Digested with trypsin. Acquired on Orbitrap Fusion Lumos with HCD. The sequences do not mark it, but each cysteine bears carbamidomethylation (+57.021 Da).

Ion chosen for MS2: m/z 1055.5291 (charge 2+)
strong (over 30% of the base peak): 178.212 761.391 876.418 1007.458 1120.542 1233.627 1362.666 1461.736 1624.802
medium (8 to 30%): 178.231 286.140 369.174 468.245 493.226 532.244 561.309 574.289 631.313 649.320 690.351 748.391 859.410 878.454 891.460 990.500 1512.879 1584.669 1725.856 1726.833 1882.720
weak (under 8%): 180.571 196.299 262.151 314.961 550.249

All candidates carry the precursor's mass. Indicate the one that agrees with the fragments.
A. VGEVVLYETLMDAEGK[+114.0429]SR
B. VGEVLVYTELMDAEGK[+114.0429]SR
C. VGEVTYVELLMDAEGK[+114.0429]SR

Candidate C.

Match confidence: confident, 99%
Matched peaks:
262.151: y2+
561.309: y4+
690.351: y5+
761.391: y6+
876.418: y7+
1007.458: y8+
1120.542: y9+
1233.627: y10+
1362.666: y11+
1461.736: y12+
1624.802: y13+
1725.856: y14+
286.140: b3+
649.320: b6+
748.391: b7+
468.245: b5-H2O+
631.313: b6-H2O+
493.226: internal EVTY